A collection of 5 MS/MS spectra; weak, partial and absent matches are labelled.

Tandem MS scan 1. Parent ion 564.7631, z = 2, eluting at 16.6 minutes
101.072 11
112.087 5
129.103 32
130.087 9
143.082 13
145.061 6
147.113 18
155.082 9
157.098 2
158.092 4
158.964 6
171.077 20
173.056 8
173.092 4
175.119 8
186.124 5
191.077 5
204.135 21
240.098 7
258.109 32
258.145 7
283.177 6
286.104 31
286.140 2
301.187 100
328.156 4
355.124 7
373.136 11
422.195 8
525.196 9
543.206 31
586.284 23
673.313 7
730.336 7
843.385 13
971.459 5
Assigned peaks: 129.103 [y1-18], 130.087 [y1-17], 143.082 [int P[+15.9949]G-28], 145.061 [a2], 147.113 [y1], 155.082 [int PG], 171.077 [int P[+15.9949]G], 173.056 [b2], 186.124 [y2-18], 204.135 [y2], 240.098 [int P[+15.9949]GS-18], 258.109 [int P[+15.9949]GS], 258.145 [a3], 283.177 [y3-18], 286.104 [int P[+15.9949]GD], 286.140 [b3], 301.187 [y3], 328.156 [y7-18^2], 373.136 [int SP[+15.9949]GD], 422.195 [y9^2], 543.206 [int P[+15.9949]GSP[+15.9949]GD], 586.284 [y6], 673.313 [y7], 730.336 [y8], 843.385 [y9]
Match: DGIP[+15.9949]GSP[+15.9949]GDPGK
Confidence: favoured
Other contenders: none found
Measured neutral mass: 1127.512 Da

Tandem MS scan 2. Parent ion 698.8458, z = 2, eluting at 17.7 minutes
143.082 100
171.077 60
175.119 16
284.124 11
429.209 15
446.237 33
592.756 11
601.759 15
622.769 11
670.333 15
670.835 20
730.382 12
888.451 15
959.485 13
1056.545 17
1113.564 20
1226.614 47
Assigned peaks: 143.082 [a2], 171.077 [b2], 175.119 [y1], 284.124 [b3], 429.209 [y4-17], 446.237 [y4], 670.333 [y14^2], 670.835 [y14^2 M+1], 730.382 [y7], 888.451 [y9], 959.485 [y10], 1056.545 [y11], 1113.564 [y12], 1226.614 [y13]
Match: GP[+15.9949]P[+15.9949]GPAGTNGIP[+15.9949]GTR
Confidence: favoured
Other contenders: none found
Measured neutral mass: 1395.677 Da

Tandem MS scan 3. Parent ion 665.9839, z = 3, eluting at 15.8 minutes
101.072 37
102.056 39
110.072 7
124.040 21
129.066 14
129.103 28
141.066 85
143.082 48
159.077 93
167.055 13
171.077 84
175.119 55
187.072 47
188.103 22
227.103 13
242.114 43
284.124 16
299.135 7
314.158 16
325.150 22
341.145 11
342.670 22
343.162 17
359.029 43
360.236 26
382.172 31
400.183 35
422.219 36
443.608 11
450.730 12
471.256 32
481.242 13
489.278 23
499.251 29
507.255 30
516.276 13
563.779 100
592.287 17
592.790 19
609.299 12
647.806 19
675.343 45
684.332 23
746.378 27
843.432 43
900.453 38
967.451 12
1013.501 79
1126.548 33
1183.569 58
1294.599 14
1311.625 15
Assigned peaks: 101.072 [imm. Q], 102.056 [imm. E], 129.066 [int GA], 143.082 [int P[+15.9949]G-28], 159.077 [a2], 171.077 [int P[+15.9949]G], 175.119 [y1], 187.072 [b2], 227.103 [int P[+15.9949]P[+15.9949]], 242.114 [int P[+15.9949]GA], 284.124 [int GP[+15.9949]P[+15.9949]], 299.135 [int QGP[+15.9949]], 341.145 [int GP[+15.9949]P[+15.9949]G], 343.162 [int P[+15.9949]GAT], 360.236 [y3], 400.183 [int P[+15.9949]GATG], 422.219 [y8^2], 450.730 [y9^2], 489.278 [y4], 499.251 [int P[+15.9949]GATGV], 507.255 [y10^2], 563.779 [y11^2], 592.287 [y12^2], 592.790 [y12^2 M+1], 647.806 [y13-17^2], 675.343 [y6], 746.378 [y7], 843.432 [y8], 900.453 [y9], 1013.501 [y10], 1126.548 [y11], 1183.569 [y12], 1294.599 [y13-17], 1311.625 [y13]
Match: GEP[+15.9949]GATGVQGP[+15.9949]P[+15.9949]GPAGEEGKR
Confidence: uncertain
Other contenders: none found
Measured neutral mass: 1994.930 Da

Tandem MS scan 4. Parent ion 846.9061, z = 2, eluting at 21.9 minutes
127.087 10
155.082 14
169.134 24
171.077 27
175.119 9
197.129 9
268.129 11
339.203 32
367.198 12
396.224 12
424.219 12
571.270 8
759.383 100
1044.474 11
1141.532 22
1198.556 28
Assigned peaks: 127.087 [int GP-28], 155.082 [int GP], 169.134 [int PV-28], 171.077 [int P[+15.9949]G], 175.119 [y1], 197.129 [int PV], 268.129 [int P[+15.9949]GP], 367.198 [int P[+15.9949]GPV], 424.219 [int P[+15.9949]GPVG], 571.270 [y11^2], 759.383 [y7], 1044.474 [y10], 1141.532 [y11], 1198.556 [y12]
Match: GAP[+15.9949]GPVGPP[+15.9949]GDPGLMGER
Confidence: outside chance
Other contenders: none found
Measured neutral mass: 1691.798 Da

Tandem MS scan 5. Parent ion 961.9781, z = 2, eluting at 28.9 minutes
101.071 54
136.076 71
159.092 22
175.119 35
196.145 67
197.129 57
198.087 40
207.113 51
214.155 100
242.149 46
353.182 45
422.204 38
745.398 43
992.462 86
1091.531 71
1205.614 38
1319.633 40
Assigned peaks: 101.071 [a1], 159.092 [imm. W], 175.119 [y1], 197.129 [int PV], 214.155 [a2], 242.149 [b2], 353.182 [b3-17], 745.398 [y6], 992.462 [y8], 1091.531 [b9], 1319.633 [y11]
Match: QIQSFDIVC[+57.0215]SPVWTSR
Confidence: probable
Other contenders: none found
Theoretical neutral mass: 1921.9356 Da
Protein's organism: Mus musculus
Measured neutral mass: 1921.942 Da

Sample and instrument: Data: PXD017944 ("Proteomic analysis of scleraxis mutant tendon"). The sample material stems from Mus musculus. Peptides were produced with trypsin as the protease. Measured on Q Exactive.